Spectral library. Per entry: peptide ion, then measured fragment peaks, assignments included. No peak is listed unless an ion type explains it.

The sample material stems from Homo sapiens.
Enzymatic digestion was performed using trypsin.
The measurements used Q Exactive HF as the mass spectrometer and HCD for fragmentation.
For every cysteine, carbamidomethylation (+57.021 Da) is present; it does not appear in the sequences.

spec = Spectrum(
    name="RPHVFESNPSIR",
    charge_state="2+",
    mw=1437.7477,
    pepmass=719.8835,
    msms=[(110.072,8,"immonium H"),(157.109,12,"y1-H2O"),(175.119,34,"y1"),(254.162,6,"b2"),(472.287,5,"y4"),(576.290,5,"b10 2+"),(673.360,8,"y6"),(710.879,59,"precursor-H2O 2+"),(711.373,100,"precursor-NH3 2+"),(766.401,7,"b6"),(949.467,9,"y8"),(967.475,11,"b8"),(1048.558,6,"y9"),(1185.606,5,"y10"),(1236.657,6,"a11"),(1264.648,7,"b11"),(1282.660,17,"y11")]
)
Confidence: confident